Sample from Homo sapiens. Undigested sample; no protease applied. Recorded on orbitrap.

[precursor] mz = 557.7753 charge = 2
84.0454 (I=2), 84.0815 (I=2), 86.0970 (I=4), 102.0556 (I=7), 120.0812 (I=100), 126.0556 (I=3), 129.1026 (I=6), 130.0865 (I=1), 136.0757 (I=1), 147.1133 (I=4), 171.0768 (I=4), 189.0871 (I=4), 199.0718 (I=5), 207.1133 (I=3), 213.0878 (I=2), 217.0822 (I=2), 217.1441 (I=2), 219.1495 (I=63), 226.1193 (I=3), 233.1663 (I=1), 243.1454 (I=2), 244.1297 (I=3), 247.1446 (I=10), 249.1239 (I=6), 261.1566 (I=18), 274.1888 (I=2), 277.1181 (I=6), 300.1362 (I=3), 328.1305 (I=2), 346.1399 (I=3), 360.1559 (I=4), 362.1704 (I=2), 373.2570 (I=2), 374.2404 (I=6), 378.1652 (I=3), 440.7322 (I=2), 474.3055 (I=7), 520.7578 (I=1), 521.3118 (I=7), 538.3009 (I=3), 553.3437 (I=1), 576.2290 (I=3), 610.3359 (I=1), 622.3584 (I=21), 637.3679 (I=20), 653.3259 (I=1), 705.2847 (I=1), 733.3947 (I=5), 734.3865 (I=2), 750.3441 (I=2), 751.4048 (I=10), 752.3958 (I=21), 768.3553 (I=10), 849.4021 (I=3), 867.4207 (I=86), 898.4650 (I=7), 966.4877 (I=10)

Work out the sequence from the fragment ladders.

With m/z 557.7753 and charge 2+, the precursor has a neutral mass of 1113.536 Da.

y fragments, read from the C-terminus, starting with one water and one proton (19.018):
y1 147.1133: +128.0955 = K
y2 261.1566: +114.0433 = N
y3 374.2404: +113.0838 = L/I
y4 521.3118: +147.0714 = F
y5 622.3584: +101.0466 = T
y6 751.4048: +129.0464 = E
y7 898.4650: +147.0602 = F
Gap between the last y ion and the whole peptide (MH+): 216.08 = maybe C + L/I, or D + T, or E + S; order not shown

These steps get as far as [216.08 Da]FETFLNK, leaving the gaps open. Any L could be I.

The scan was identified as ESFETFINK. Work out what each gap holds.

The gap of 216.08 is ES, calculated 216.075.
Whole peptide: calculated 1113.534 Da, measured 1113.536.

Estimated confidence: 0.99
Assigned peaks: Imm-F at 120.08 | y5 at 622.36 | y2 at 261.16 | y6 at 751.40 | y4 at 521.31 | y7 at 898.47 | a1 at 102.06 | y3 at 374.24 | y1-H2O at 129.10 | internal TF at 249.12 | internal FE at 277.12 | b2-H2O at 199.07 | y6-H2O at 733.39 | Imm-L/I at 86.10 | a2 at 189.09 | internal FET-H2O at 360.16 | y1 at 147.11 | y2-NH3 at 244.13 | internal FET at 378.17 | b5-H2O at 576.23 | b3-H2O at 346.14 | Imm-K-NH3 at 84.08 | y7-H2O++ at 440.73 | Imm-E-H2O at 84.05 | b2 at 217.08 | y2-H2O at 243.15 | y1-NH3 at 130.09